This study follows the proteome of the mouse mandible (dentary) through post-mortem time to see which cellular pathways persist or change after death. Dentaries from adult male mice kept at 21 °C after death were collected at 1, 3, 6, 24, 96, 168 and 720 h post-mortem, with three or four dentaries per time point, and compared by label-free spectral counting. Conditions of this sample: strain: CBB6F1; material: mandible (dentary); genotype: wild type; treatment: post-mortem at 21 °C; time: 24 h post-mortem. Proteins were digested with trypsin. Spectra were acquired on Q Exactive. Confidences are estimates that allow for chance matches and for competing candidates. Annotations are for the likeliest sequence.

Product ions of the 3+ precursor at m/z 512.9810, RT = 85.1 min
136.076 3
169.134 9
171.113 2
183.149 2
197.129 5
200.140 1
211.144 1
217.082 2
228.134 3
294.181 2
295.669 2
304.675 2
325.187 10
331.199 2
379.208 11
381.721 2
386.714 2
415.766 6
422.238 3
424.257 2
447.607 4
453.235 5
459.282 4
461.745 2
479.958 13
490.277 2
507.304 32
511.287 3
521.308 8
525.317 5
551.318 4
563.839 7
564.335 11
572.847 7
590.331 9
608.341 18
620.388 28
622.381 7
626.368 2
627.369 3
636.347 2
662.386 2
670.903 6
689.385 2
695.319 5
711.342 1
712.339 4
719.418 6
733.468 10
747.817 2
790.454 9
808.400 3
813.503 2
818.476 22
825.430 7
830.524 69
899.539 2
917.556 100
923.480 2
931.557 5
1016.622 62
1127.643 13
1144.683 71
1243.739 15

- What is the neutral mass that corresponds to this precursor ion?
  M = (m/z − 1.00728) × 3 = 1535.921 Da.

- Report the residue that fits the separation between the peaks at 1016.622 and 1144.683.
  Spacing 128.061 -> glutamine (Q), residue mass 128.059.

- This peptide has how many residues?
  A total of 14 residues.

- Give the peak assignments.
  a2 (169.134), int(PL-CO) (183.149), b2 (197.129), int(VQ-CO) (200.140), int(PL) (211.144), int(VQ) (228.134), b3 (294.181), int(PVQ) (325.187), y3 (379.208), y7^2 (415.766), int(PPVQ) (422.238), int(PVQV) (424.257), y12^3 (447.607), y8^2 (459.282), y13^3 (479.958), y4-NH3 (490.277), y4 (507.304), int(PVQVS) (511.287), b5 (521.308), y10-H2O^2 (563.839), y10-NH3^2 (564.335), y10^2 (572.847), int(PPVQVS) (608.341), y11^2 (622.381), y12-NH3^2 (662.386), y12^2 (670.903), y6 (733.468), y7-NH3 (813.503), y7 (830.524), b9-H2O (899.539), b9 (917.556), y9 (1016.622), y10-NH3 (1127.643), y10 (1144.683), y11 (1243.739)

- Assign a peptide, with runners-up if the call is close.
  1. VPPVQVSPLIKFGR	confident, 99%